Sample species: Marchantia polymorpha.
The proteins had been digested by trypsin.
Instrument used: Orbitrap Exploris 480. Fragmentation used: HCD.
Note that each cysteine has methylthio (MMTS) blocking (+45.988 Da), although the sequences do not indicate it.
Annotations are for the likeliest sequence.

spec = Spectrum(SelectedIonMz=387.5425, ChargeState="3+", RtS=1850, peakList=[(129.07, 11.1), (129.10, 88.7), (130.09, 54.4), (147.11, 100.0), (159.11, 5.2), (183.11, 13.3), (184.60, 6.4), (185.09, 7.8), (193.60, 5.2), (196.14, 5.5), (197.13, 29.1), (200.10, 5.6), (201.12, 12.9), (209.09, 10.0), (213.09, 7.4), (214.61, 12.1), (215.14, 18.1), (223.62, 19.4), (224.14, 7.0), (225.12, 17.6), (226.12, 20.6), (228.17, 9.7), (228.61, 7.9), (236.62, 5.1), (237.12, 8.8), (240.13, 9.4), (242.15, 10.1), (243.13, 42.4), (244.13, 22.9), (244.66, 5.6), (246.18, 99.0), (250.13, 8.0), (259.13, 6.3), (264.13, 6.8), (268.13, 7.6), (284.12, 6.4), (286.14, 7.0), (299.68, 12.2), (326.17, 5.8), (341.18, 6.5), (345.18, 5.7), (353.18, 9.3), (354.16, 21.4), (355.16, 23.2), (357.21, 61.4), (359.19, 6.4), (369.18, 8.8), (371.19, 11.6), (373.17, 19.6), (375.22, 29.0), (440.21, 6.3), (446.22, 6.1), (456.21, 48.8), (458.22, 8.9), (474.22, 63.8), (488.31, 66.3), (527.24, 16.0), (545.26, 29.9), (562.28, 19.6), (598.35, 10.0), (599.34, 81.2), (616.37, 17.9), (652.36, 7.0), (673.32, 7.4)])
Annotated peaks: y1 +K 147.11; y2 +V 246.18; y3 +E 375.22; y4 +L 488.31; y4(2+) 244.66; y5 +Q 616.37; b2 +DK 244.13; b3 +E 373.17; b4 +T 474.22; b5 +A 545.26; b6 +Q 673.32; b8(2+) +LE 458.22; y1-18 129.10; y1-17 130.09; y2-18 228.17; y3-18 357.21; y5-18 598.35; y5-17 599.34; y5-18(2+) 299.68; b2-18 226.12; b3-18 355.16; b4-18 456.21; b4-18(2+) 228.61; b5-18 527.24; b5-18(2+) 264.13; a3 345.18; a4 446.22; int. AQ 200.10; int. LE-28 215.14; int. LE-18 225.12; int. QL 242.15; int. LE 243.13; int. KET-18 341.18; int. QLE-18 353.18; int. KET 359.19; int. QLE 371.19
Peptide call: DKETAQLEVK, probability 99%
Modifications: none
Monoisotopic mass: 1159.6085 Da
Explained intensity: 79%
Backbone bonds with an ion: 8 of 9
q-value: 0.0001
Neutral mass: 1159.606 Da
Order taken from the database: D1-K2